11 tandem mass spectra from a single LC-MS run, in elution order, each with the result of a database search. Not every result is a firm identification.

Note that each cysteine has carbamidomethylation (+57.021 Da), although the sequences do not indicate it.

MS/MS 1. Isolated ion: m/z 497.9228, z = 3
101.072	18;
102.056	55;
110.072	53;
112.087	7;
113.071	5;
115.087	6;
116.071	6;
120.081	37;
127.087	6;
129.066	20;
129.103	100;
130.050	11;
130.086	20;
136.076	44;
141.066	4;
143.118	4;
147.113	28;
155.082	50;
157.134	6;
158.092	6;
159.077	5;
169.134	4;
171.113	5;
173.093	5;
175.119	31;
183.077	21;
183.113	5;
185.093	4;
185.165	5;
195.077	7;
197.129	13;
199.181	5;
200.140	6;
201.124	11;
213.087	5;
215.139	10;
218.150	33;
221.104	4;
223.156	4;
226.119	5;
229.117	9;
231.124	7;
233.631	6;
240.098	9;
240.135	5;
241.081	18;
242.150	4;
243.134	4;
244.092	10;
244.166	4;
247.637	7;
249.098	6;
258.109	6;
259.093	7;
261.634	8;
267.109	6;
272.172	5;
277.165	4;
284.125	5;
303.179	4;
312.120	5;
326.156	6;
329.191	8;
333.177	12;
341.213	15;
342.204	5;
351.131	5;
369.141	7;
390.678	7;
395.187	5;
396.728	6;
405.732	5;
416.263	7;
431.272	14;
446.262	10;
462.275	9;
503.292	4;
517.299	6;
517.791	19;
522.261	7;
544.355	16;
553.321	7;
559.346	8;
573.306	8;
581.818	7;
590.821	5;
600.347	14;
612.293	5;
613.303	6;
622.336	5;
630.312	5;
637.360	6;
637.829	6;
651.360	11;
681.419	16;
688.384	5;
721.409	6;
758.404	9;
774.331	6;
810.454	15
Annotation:
* 101.07 = Q immonium
* 102.06 = E immonium
* 110.07 = H immonium
* 112.09 = R-NH3 immonium
* 129.10 = y1-H2O
* 130.09 = y1-NH3
* 147.11 = y1
* 155.08 = a2
* 183.08 = b2
* 284.13 = a3
* 312.12 = b3
* 341.21 = y5^2
* 396.73 = y6-H2O^2
* 405.73 = y6^2
* 431.27 = y3
* 462.28 = y7^2
* 517.30 = y8-H2O^2
* 517.79 = y8-NH3^2
* 544.36 = y4
* 581.82 = y9-H2O^2
* 590.82 = y9^2
* 681.42 = y5
* 810.45 = y6
Peptide candidates:
#1 (-17.03)-QAEEQIEHLQRK	firm, 99%
Modifications: cyclisation to pyroglutamate on the N-terminus; Formula: C63H102N20O22; Backbone bonds with an ion: 8 of 11; Species: Homo sapiens

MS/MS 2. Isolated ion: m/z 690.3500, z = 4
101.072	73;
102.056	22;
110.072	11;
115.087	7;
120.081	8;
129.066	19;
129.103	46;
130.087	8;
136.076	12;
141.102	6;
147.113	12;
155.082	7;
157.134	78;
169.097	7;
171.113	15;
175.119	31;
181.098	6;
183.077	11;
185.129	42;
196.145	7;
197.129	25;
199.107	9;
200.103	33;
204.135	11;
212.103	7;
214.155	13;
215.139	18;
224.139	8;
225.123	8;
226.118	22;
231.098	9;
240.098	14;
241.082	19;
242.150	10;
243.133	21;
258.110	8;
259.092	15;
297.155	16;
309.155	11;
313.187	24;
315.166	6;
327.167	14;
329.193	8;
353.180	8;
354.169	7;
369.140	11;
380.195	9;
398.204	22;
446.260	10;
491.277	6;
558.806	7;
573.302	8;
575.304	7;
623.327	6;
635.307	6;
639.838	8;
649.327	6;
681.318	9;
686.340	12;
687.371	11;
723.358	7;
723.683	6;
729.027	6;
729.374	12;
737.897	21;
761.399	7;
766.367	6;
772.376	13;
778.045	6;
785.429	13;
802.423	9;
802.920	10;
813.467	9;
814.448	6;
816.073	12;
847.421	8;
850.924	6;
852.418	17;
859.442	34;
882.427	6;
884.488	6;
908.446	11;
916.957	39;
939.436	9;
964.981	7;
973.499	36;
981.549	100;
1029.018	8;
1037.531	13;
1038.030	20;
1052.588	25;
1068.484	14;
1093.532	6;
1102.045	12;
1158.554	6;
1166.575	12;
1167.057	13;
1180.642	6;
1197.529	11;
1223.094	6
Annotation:
* 101.07 = Q immonium
* 102.06 = E immonium
* 157.13 = a2
* 175.12 = y1
* 185.13 = b2
* 313.19 = b3
* 558.81 = y9^2
* 573.30 = y14^3
* 623.33 = y10^2
* 649.33 = y16^3
* 687.37 = y11^2
* 737.90 = y12^2
* 761.40 = y6
* 802.42 = y13^2
* 802.92 = y13^2 M+1
* 816.07 = y20^3
* 850.92 = y14-NH3^2
* 859.44 = y14^2
* 882.43 = y22^3
* 908.45 = y15-NH3^2
* 916.96 = y15^2
* 964.98 = y16-NH3^2
* 973.50 = y16^2
* 1029.02 = y17-H2O^2
* 1038.03 = y17^2
* 1093.53 = y18-H2O^2
* 1158.55 = y19-NH3^2
* 1167.06 = y19^2
Peptide candidates:
#1 IAQLEEQ(+0.98)LDNETKERQAACKQVR	tentative, 55%
#2 IAQLEEQLDNETKERQAACKQVR picked at isotope +1	speculative, 30%
#3 IAQ(+0.98)LEEQLDNETKERQAACKQVR	speculative, 15%
Species: Homo sapiens

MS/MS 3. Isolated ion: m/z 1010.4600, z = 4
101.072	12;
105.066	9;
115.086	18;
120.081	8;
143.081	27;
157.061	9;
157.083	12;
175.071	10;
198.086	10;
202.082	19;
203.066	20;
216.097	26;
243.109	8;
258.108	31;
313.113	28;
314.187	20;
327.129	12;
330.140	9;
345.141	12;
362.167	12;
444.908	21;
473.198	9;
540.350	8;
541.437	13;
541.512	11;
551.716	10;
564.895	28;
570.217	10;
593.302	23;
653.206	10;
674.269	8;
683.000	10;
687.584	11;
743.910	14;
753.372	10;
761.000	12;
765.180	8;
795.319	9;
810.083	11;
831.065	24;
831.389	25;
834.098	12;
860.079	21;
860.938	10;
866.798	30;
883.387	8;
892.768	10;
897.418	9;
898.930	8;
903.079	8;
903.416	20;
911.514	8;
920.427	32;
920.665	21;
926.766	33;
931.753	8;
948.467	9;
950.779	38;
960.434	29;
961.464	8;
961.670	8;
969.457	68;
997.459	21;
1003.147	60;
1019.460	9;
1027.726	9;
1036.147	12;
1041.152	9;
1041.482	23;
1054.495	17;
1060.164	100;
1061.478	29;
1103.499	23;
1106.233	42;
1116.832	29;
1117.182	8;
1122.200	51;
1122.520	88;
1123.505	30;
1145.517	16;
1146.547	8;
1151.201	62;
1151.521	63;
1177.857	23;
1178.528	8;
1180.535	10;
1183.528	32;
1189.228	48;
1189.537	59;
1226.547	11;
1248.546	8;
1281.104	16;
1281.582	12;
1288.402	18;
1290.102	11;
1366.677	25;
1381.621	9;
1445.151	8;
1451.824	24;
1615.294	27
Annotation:
* 101.07 = Q immonium
* 115.09 = a2
* 120.08 = F immonium
* 143.08 = b2
* 258.11 = b3
* 314.19 = y5^2
* 327.13 = b4-H2O
* 330.14 = int SQN
* 345.14 = b4
* 473.20 = b5
* 570.22 = b6-NH3
* 593.30 = y11^2
* 674.27 = b7
* 831.07 = y22^3
* 860.08 = y23^3
* 898.93 = y16-NH3^2
* 903.08 = y24^3
* 903.42 = y24^3 M+1
* 926.77 = y25^3
* 948.47 = y17-NH3^2
* 969.46 = y27^3
* 1003.15 = y28^3
* 1041.15 = y29^3
* 1041.48 = y29^3 M+1
* 1060.16 = y30^3
* 1122.20 = y32^3
* 1151.20 = y33^3
* 1189.23 = y34^3
* 1281.10 = y23-NH3^2
* 1445.15 = y27-NH3^2
Peptide candidates:
#1 AADSQNSGEGNTGAAESSFSQEVSREQQPSSASERQAPR picked at isotope +1	fair, 80%

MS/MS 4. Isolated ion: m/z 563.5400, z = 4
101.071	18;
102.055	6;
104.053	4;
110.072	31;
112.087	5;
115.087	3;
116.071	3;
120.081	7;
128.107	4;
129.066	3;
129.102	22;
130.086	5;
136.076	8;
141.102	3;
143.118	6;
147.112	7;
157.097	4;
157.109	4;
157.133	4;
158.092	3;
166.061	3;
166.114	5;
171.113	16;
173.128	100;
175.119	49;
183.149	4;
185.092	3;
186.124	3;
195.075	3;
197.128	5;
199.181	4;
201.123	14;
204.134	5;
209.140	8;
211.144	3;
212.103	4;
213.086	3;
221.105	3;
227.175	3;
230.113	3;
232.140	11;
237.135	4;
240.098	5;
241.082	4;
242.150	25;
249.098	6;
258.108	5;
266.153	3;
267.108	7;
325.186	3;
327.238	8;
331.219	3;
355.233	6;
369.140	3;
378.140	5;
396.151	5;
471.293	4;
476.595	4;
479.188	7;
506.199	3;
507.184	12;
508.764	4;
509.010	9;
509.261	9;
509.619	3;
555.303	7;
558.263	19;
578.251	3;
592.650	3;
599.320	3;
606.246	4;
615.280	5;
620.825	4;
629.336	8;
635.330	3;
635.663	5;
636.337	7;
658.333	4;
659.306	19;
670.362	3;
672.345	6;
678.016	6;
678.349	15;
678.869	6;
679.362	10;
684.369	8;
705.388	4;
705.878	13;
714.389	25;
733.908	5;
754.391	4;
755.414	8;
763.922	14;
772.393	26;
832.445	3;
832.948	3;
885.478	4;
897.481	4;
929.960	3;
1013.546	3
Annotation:
* 101.07 = Q immonium
* 102.06 = E immonium
* 110.07 = H immonium
* 112.09 = R-NH3 immonium
* 157.11 = y1-H2O
* 158.09 = y1-NH3
* 166.11 = y2^2
* 173.13 = a2
* 175.12 = y1
* 201.12 = b2
* 242.15 = int AVA
* 266.15 = y4^2
* 331.22 = y2
* 378.14 = int EEH-H2O
* 396.15 = int EEH
* 476.60 = y12^3
* 509.62 = y13^3
* 555.30 = y14^3
* 620.83 = y10-NH3^2
* 629.34 = y10^2
* 670.36 = y11-NH3^2
* 678.87 = y11^2
* 705.39 = y12-H2O^2
* 705.88 = y12-NH3^2
* 714.39 = y12^2
* 755.41 = y13-NH3^2
* 763.92 = y13^2
* 832.45 = y14^2
* 832.95 = y14^2 M+1
Peptide candidates:
#1 SLQ(+0.98)EEHVAVAQLREEAERR	good, 90%
#2 SLQEEHVAVAQLREEAERR picked at isotope +1	speculative, 10%
Either deamidation, or the instrument picked a heavier isotope.
Modifications: deamidation on Q3; Formula: C93H155N31O34; Backbone bonds with an ion: 9 of 18; Species: Homo sapiens

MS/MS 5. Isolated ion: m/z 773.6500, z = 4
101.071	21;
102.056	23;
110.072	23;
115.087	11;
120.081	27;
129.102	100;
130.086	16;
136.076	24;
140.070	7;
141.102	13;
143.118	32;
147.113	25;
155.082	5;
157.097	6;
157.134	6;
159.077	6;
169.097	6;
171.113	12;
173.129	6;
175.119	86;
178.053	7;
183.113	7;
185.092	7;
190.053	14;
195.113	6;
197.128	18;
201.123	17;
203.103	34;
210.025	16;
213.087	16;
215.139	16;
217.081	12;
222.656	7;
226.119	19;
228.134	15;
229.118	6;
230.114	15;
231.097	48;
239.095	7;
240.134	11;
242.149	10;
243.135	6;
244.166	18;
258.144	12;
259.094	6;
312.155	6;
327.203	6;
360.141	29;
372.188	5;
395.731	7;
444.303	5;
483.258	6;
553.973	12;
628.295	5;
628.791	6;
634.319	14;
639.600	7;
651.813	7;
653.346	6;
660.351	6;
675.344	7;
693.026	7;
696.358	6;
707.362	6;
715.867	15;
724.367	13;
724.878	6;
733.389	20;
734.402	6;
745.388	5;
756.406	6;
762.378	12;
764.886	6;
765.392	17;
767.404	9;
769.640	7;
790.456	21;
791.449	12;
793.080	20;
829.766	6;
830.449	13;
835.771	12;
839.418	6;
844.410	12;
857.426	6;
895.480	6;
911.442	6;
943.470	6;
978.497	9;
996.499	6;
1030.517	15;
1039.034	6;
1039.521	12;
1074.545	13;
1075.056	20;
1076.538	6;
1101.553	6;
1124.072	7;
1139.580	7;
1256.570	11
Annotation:
* 101.07 = Q immonium
* 102.06 = E immonium
* 175.12 = y1
* 203.10 = a2
* 213.09 = b2-H2O
* 222.66 = y3^2
* 231.10 = b2
* 240.13 = int VAS-H2O
* 258.14 = int VAS
* 360.14 = b3
* 372.19 = int NKE
* 444.30 = y3
* 483.26 = y12^3
* 553.97 = y14^3
* 651.81 = b12^2
* 660.35 = y11^2
* 693.03 = y18^3
* 715.87 = y12-NH3^2
* 765.39 = y13-NH3^2
* 830.45 = y14^2
* 844.41 = b7
* 943.47 = b8
* 996.50 = b9-H2O
* 1030.52 = y18-NH3^2
* 1039.03 = y18^2
* 1074.55 = y19^2
* 1075.06 = y19^2 M+1
* 1101.55 = b10
* 1124.07 = y20^2
Peptide candidates:
#1 TEELNKEVASNSELVQSSRSEVTELRR picked at isotope +1	good, 90%
Modifications: none; Formula: C126H216N40O50; Backbone bonds with an ion: 12 of 26; Species: Homo sapiens

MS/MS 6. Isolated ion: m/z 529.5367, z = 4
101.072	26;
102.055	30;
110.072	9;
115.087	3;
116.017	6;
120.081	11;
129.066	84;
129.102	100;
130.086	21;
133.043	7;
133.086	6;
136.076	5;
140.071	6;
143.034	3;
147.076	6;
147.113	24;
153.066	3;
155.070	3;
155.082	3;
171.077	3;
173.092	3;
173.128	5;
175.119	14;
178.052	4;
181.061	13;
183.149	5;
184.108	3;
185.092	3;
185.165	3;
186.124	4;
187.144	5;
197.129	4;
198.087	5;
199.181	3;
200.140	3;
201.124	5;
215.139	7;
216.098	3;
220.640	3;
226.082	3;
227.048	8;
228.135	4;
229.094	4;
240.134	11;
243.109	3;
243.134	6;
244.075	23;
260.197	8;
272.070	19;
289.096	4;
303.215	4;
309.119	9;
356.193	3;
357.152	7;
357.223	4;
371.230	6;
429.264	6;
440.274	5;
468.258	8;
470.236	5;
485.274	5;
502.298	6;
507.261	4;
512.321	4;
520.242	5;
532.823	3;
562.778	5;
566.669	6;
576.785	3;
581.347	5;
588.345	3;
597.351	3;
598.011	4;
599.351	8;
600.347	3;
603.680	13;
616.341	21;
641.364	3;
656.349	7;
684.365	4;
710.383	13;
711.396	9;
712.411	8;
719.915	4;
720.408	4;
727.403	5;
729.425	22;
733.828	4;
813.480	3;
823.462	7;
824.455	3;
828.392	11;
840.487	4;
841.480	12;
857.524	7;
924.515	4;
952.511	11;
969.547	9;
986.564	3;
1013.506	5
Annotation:
* 101.07 = Q immonium
* 102.06 = a1
* 129.10 = y1-H2O
* 130.09 = y1-NH3
* 133.04 = C(cam) immonium
* 147.11 = y1
* 260.20 = y2
* 272.07 = b2-H2O
* 356.19 = int NQL
* 357.15 = int NNQ
* 357.22 = int SLR
* 371.23 = y3-NH3
* 429.26 = y7^2
* 470.24 = int LNNQ
* 485.27 = y4-NH3
* 502.30 = y4
* 512.32 = int LRLE
* 566.67 = y14^3
* 616.34 = y5
* 729.43 = y6
* 840.49 = y7-NH3
* 857.52 = y7
* 986.56 = y8
Peptide candidates:
#1 ECQSLRLELEKLNNQLK	firm, 99%
Modifications: only the fixed ones; Formula: C89H155N27O30S; Backbone bonds with an ion: 8 of 16; Species: Homo sapiens

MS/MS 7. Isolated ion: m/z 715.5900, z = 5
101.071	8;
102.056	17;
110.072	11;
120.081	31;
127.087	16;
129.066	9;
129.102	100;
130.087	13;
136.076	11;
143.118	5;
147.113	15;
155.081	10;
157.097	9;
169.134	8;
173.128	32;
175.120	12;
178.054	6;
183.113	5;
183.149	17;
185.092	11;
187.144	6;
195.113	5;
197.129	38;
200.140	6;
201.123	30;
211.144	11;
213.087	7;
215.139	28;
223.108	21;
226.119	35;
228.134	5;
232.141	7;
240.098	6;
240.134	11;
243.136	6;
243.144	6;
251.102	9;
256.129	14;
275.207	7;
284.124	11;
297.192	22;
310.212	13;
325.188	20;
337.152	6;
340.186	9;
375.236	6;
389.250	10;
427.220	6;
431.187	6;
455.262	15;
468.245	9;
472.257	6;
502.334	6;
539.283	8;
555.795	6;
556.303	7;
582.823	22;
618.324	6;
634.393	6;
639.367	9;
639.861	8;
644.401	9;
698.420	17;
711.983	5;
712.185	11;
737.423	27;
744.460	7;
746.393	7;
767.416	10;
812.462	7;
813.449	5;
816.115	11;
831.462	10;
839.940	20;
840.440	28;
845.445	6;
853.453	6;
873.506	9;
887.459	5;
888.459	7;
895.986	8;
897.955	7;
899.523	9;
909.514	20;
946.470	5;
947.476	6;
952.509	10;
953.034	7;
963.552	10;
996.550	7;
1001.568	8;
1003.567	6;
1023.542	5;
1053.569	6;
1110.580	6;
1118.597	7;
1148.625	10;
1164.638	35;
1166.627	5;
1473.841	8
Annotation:
* 101.07 = Q immonium
* 102.06 = a1
* 120.08 = F immonium
* 129.10 = y1-H2O
* 130.09 = y1-NH3
* 147.11 = y1
* 215.14 = a2
* 243.14 = b2
* 275.21 = y2
* 389.25 = y3
* 468.25 = b4-H2O
* 502.33 = y4
* 539.28 = b5-H2O
* 555.80 = b10-H2O^2
* 711.98 = precursor-NH3^5
* 712.19 = precursor-NH3^5 M+1
* 744.46 = y6
* 767.42 = y12^2
* 831.46 = y13^2
* 873.51 = y7
* 895.99 = y14^2
* 1023.54 = b9-H2O
* 1053.57 = y17^2
* 1110.58 = b10-H2O
* 1148.63 = y29^3
Peptide candidates:
#1 EIKDAKEQVSPLETTLEKFQQEKEELINKK picked at isotope +1	good, 90%
Modifications: none; Formula: C157H262N40O54; Backbone bonds with an ion: 12 of 29; Species: Homo sapiens

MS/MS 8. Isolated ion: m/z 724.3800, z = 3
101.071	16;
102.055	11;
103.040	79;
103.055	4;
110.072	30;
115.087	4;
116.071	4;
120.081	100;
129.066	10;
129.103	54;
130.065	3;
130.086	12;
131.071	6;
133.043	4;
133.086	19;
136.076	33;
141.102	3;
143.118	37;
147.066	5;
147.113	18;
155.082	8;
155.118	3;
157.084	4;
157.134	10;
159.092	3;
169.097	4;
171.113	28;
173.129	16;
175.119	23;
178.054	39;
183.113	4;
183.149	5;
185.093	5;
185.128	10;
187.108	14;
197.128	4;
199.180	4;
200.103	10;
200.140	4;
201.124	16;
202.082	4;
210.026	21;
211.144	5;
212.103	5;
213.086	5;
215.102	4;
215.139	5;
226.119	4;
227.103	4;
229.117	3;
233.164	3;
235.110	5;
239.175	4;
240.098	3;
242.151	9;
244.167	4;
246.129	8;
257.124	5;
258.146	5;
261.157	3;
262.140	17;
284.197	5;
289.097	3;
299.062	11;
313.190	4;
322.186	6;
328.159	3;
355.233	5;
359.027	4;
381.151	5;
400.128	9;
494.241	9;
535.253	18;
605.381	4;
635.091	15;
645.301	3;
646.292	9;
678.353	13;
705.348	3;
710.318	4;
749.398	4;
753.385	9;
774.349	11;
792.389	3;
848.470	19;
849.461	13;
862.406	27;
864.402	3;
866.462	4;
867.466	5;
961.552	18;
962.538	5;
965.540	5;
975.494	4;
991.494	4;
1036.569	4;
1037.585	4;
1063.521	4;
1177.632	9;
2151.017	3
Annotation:
* 101.07 = Q immonium
* 110.07 = H immonium
* 120.08 = F immonium
* 129.10 = y1-H2O
* 130.09 = y1-NH3
* 133.04 = C(cam) immonium
* 143.12 = a2
* 147.11 = y1
* 171.11 = b2
* 262.14 = y2
* 284.20 = b3
* 313.19 = int LAQ
* 322.19 = int ALH
* 328.16 = int AQQ
* 355.23 = b4
* 381.15 = int HQD
* 535.25 = y4
* 605.38 = b6
* 645.30 = y5-H2O
* 646.29 = y5-NH3
* 774.35 = y6-NH3
* 848.47 = b8
* 862.41 = y7
* 961.55 = b9
* 975.49 = y8
* 1177.63 = b11-H2O
Peptide candidates:
#1 AVLALHQDLFSLAQQCIDK picked at isotope +1	good, 90%
Modifications: only the fixed ones; Formula: C96H156N26O29S; Backbone bonds with an ion: 11 of 18; Species: Homo sapiens

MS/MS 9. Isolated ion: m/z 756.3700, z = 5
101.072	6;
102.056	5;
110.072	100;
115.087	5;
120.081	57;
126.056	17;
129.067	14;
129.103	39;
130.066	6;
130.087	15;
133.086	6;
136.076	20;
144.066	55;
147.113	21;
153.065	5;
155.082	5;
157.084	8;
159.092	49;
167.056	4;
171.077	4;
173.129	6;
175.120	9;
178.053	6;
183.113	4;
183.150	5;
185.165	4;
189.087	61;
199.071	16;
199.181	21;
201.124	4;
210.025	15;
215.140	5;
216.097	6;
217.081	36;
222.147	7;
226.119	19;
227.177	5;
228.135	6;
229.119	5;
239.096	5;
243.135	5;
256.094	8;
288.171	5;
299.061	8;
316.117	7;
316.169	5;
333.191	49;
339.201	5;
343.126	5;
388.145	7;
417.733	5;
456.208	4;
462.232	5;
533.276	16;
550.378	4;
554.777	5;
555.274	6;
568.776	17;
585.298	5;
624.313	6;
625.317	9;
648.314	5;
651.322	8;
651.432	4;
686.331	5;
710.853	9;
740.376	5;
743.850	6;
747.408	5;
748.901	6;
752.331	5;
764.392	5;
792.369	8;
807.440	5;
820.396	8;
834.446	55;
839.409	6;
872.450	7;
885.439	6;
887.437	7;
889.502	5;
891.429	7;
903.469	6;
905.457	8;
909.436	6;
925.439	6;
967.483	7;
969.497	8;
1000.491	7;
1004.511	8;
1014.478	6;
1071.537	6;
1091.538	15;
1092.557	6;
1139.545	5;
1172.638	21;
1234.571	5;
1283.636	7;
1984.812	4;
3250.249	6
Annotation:
* 101.07 = Q immonium
* 102.06 = E immonium
* 110.07 = H immonium
* 129.10 = y1-H2O
* 130.09 = y1-NH3
* 147.11 = y1
* 159.09 = W immonium
* 189.09 = a2
* 199.07 = b2-H2O
* 217.08 = b2
* 256.09 = b3-H2O
* 316.17 = y2-NH3
* 333.19 = y2
* 388.15 = b4
* 462.23 = y3
* 533.28 = y4
* 743.85 = y14^2
* 747.41 = y6
* 764.39 = b21^3
* 872.45 = y8-NH3
* 1004.51 = y9
* 1014.48 = y19^2
* 1091.54 = y10
* 1139.55 = y21^2
Peptide candidates:
#1 DTGNIGQERVDTVNHLADELINSGHSDAATIAEWK picked at isotope +1	good, 85%
Modifications: none; Formula: C159H250N48O59; Backbone bonds with an ion: 12 of 34; Species: Homo sapiens

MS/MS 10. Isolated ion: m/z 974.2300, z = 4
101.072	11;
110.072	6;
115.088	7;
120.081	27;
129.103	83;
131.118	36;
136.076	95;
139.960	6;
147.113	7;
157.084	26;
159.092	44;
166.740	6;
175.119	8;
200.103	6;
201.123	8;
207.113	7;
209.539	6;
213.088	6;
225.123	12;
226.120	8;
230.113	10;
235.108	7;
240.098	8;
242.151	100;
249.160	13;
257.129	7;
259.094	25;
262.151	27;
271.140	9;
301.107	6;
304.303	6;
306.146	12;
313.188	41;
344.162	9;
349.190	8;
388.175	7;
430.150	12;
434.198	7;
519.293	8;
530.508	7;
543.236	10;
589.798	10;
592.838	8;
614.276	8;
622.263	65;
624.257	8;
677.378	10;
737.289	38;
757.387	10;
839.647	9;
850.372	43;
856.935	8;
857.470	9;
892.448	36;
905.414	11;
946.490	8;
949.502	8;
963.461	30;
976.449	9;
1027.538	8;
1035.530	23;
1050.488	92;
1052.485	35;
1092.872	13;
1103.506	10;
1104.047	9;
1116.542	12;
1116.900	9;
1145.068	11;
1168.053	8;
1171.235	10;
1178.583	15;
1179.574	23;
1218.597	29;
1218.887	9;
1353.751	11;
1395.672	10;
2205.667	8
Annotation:
* 101.07 = Q immonium
* 136.08 = Y immonium
* 159.09 = W immonium
* 175.12 = y1
* 200.10 = int QA
* 201.12 = int SL
* 207.11 = int AY-CO
* 225.12 = b2-NH3
* 235.11 = int AY
* 242.15 = b2
* 262.15 = y2
* 271.14 = int QAA
* 306.15 = int AAY
* 313.19 = b3
* 589.80 = y10^2
* 622.26 = y5
* 737.29 = y6
* 850.37 = y7
* 892.45 = y22^3
* 963.46 = y8
* 1035.53 = y26^3
* 1050.49 = y9
* 1092.87 = y28^3
* 1116.54 = y29^3
* 1178.58 = y10
* 1395.67 = y23^2
Peptide candidates:
#1 LQAAYAGDKADDIQKREN(+0.98)EVLEAWKSLLDACESR	tentative, 50%
#2 LQAAYAGDKADDIQ(+0.98)KRENEVLEAWKSLLDACESR	speculative, 30%
#3 LQAAYAGDKADDIQKRENEVLEAWKSLLDACESR picked at isotope +1	speculative, 5%
Species: Homo sapiens

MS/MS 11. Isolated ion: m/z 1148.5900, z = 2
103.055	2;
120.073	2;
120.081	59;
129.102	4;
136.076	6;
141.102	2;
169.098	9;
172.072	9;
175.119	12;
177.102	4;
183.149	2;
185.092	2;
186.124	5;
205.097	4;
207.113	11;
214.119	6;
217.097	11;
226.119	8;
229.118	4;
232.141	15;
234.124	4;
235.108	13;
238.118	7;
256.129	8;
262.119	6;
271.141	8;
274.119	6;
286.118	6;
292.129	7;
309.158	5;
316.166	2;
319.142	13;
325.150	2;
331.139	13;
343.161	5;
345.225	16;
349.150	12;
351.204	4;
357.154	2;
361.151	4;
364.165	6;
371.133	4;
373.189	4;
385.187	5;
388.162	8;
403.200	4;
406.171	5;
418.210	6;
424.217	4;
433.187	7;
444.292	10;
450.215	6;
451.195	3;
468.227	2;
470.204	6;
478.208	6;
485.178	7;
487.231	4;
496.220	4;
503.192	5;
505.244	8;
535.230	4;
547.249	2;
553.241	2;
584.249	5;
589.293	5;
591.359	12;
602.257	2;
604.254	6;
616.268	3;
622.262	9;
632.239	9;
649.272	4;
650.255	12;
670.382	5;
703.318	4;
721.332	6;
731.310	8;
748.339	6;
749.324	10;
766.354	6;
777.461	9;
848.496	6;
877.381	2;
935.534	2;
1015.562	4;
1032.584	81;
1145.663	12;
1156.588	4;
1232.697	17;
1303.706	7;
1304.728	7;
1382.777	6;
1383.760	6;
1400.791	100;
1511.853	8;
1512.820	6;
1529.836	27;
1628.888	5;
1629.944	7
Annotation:
* 120.08 = F immonium
* 141.10 = int PA-CO
* 169.10 = int PA
* 172.07 = int GN
* 175.12 = y1
* 177.10 = int GF-CO
* 185.09 = int PS
* 186.12 = int NV-CO
* 205.10 = int GF
* 207.11 = int FS-CO
* 214.12 = int NV
* 217.10 = int FS-H2O
* 229.12 = int VE
* 232.14 = y2
* 234.12 = a3
* 235.11 = int FS
* 238.12 = int PAS-H2O
* 256.13 = int PAS
* 262.12 = b3
* 271.14 = int GNV
* 274.12 = int GFS-H2O
* 292.13 = int GFS
* 319.14 = int FGN
* 325.15 = int NVE-H2O
* 331.14 = b4-H2O
* 343.16 = int NVE
* 345.23 = y3
* 349.15 = b4
* 406.17 = int SFGN
* 418.21 = int FGNV
* 444.29 = y4
* 468.23 = a5
* 478.21 = b5-H2O
* 496.22 = b5
* 535.23 = b6-H2O
* 553.24 = b6
* 591.36 = y5
* 649.27 = b7-H2O
* 650.26 = b7-NH3
* 748.34 = b8-H2O
* 749.32 = b8-NH3
* 766.35 = b8
* 777.46 = y7
* 848.50 = y8
* 877.38 = b9-H2O
* 935.53 = y9
* 1015.56 = y10-NH3
* 1032.58 = y10
* 1145.66 = y11
* 1232.70 = y12
* 1382.78 = y14-H2O
* 1383.76 = y14-NH3
* 1400.79 = y14
* 1512.82 = y15-NH3
* 1529.84 = y15
* 1628.89 = y16
Peptide candidates:
#1 GGFSFGNVEPASLPSASVFVLGR picked at isotope +1	good, 90%
Modifications: none; Formula: C105H159N27O31; Backbone bonds with an ion: 18 of 22; Species: Homo sapiens

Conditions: Species: Homo sapiens. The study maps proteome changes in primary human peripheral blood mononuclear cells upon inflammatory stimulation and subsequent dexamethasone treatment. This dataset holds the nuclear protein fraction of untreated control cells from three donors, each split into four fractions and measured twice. Experimental condition: material: peripheral blood mononuclear cells; treatment: untreated control; extract: nuclear proteins; method: Q Exactive LC-MS/MS. Digest: trypsin. Fragmentation method: HCD.